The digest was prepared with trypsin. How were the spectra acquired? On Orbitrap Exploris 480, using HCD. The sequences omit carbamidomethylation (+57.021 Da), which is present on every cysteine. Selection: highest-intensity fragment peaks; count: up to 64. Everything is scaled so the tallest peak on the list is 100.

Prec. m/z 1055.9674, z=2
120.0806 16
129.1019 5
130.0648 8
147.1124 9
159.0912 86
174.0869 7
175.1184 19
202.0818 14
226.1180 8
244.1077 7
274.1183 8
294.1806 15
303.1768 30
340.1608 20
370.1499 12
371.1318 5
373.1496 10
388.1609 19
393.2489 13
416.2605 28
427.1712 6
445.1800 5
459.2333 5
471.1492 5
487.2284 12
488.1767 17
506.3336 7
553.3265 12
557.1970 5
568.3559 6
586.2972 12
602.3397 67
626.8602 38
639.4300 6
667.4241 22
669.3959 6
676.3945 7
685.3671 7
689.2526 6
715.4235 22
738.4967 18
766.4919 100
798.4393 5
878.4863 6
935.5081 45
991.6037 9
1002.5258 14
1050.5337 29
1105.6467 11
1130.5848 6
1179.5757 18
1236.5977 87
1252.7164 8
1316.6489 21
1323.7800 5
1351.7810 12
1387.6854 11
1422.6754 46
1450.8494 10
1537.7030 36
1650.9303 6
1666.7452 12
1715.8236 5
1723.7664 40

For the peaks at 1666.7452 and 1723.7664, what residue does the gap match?
Delta = 57.0212; match: glycine (G) (residue mass 57.0215).

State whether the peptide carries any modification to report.
No reportable modification.

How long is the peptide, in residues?
Peptide length = 17 residues.

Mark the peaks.
y1: 175.1184
y2: 303.1768
y3: 416.2605
y4: 602.3397
y5: 715.4235
y6: 878.4863
y7: 935.5081
y8: 1050.5337
y9: 1179.5757
y10: 1236.5977
y11: 1422.6754
y12: 1537.7030
y13: 1666.7452
y14: 1723.7664
b2: 202.0818
b3: 388.1609
b4: 445.1800
b6: 689.2526
b3-H2O: 370.1499
b3-NH3: 371.1318
b4-H2O: 427.1712
b5-NH3: 557.1970
a2: 174.0869
internal-WG: 244.1077
internal-SW: 274.1183
internal-WGE: 373.1496
internal-WGED: 488.1767
W immonium: 159.0912

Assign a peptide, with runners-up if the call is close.
NSWGEDWGEDGYIWIQR
Match probability: 99%
Lower-ranked matches: none in contention